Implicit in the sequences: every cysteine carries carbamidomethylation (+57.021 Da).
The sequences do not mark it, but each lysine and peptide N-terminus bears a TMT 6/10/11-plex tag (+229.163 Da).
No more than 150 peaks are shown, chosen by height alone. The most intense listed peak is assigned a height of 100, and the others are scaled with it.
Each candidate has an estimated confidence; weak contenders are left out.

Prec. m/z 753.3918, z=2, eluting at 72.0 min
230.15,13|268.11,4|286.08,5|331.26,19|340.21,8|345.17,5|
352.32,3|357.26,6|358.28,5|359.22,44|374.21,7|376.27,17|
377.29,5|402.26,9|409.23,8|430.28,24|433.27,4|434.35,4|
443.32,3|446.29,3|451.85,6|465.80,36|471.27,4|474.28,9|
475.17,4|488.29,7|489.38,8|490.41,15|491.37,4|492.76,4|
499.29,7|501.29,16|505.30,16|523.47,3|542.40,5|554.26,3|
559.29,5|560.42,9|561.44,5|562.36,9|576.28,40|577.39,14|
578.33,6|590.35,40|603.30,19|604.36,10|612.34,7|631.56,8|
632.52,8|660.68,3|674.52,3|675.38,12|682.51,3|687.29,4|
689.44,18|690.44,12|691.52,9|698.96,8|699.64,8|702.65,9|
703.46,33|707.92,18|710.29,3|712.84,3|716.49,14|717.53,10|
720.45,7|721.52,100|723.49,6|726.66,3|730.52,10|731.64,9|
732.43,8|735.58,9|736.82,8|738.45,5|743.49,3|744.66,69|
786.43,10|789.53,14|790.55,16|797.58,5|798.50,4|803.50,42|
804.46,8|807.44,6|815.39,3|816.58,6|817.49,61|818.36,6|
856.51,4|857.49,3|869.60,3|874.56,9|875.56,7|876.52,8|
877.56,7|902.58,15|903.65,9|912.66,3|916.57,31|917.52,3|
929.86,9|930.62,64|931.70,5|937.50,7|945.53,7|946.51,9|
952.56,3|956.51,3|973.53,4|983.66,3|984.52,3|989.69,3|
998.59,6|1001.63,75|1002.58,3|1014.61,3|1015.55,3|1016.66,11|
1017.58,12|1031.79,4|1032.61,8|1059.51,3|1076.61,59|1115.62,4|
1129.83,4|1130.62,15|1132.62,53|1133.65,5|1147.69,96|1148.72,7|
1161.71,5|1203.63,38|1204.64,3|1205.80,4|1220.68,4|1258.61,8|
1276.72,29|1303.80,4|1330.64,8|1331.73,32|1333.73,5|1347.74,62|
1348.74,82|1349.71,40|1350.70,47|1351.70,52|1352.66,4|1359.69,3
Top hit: EACLNIAMAQR (0.99)
Molecular formula: C59[13C]4H109N18[15N]O19S2
Theoretical neutral mass: 1504.7693 Da
Mass error: -0.2 ppm
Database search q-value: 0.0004
Observed mass: 1504.769 Da
Identified fragments: 1147.69 y_10, 1001.63 b_7, 744.66 precursor-H2O++, 930.62 b_6, 817.49 b_5, 1076.61 y_9, 1132.62 b_8, 359.22 b_1, 803.50 y_7, 590.35 b_3, 576.28 y_5, 1203.63 b_9, 703.46 b_4, 1331.73 b_10, 916.57 y_8, 430.28 b_2, 331.26 a_1, 689.44 y_6, 505.30 y_4, 1130.62 y_10-NH3, 902.58 a_6, 577.39 y_5 M+1, 675.38 a_4, 786.43 y_7-NH3, 402.26 a_2 or y_7++, 562.36 a_3, 804.46 y_7 M+1, 1148.72 y_10 M+1, 374.21 y_3, 488.29 y_4-NH3, 357.26 y_3-NH3, 818.36 b_5 M+1, 931.70 b_6 M+1, 1133.65 b_8 M+1, 559.29 y_5-NH3, 1115.62 b_8-NH3, 1002.58 b_7 M+1, 1204.64 b_9 M+1, 983.66 b_7-H2O, 917.52 y_8 M+1

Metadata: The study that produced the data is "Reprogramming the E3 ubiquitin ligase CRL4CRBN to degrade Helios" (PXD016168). Origin (species): Homo sapiens. Conditions of this sample: run type: fraction series; strain: Jurkat; material: cells; health: T-cell acute lymphoblastic leukemia cell line; time: 4 hours; tmt channels: vehicle (DMSO) x3, ALV1 1 µM, ALV2 1 µM; fraction: 22. Peptides were generated by digestion with trypsin. The spectra come from Orbitrap Fusion Lumos, and fragmentation was by CID. The fragment scans are low resolution (about ±0.5 m/z).